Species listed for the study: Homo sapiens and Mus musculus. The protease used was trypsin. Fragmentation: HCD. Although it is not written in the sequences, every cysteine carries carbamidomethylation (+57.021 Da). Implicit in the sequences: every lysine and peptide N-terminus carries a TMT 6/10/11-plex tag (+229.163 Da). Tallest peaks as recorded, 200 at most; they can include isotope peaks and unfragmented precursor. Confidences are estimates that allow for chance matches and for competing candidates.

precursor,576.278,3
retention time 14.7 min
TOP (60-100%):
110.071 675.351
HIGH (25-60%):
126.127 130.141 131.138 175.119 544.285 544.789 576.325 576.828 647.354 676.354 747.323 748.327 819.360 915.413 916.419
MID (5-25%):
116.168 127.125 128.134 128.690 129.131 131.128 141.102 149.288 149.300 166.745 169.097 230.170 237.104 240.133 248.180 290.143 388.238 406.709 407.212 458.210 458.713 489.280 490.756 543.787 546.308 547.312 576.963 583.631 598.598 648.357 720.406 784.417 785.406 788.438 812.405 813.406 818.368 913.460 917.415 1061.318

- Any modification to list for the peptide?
  The answer is no.

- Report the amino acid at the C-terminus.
  R = arginine.

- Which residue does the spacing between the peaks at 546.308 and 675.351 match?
  The match is glutamate (E): gap 129.043, residue mass 129.043.

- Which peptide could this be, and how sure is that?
  * SATGEHPAAQEEDR (confidence 99%)

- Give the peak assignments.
  * 110.07 = imm(H)
* 126.13 = tag reporter
* 127.13 = tag reporter
* 128.13 = tag reporter
* 129.13 = tag reporter
* 130.14 = tag reporter
* 131.14 = tag reporter
* 141.10 = internal PA-CO
* 169.10 = internal PA
* 175.12 = y1
* 230.17 = cleaved tag
* 240.13 = internal PAA
* 290.14 = y2
* 388.24 = b2
* 406.71 = b6++
* 407.21 = b6++ M+1
* 458.21 = y8++
* 489.28 = b3
* 490.76 = b8++
* 546.31 = b4
* 547.31 = b4 M+1
* 647.35 = a5
* 648.36 = a5 M+1
* 675.35 = b5
* 676.35 = b5 M+1
* 747.32 = y6
* 784.42 = a6
* 812.41 = b6
* 813.41 = b6 M+1
* 818.37 = y7
* 915.41 = y8
* 916.42 = y8 M+1
* 917.42 = y8 M+2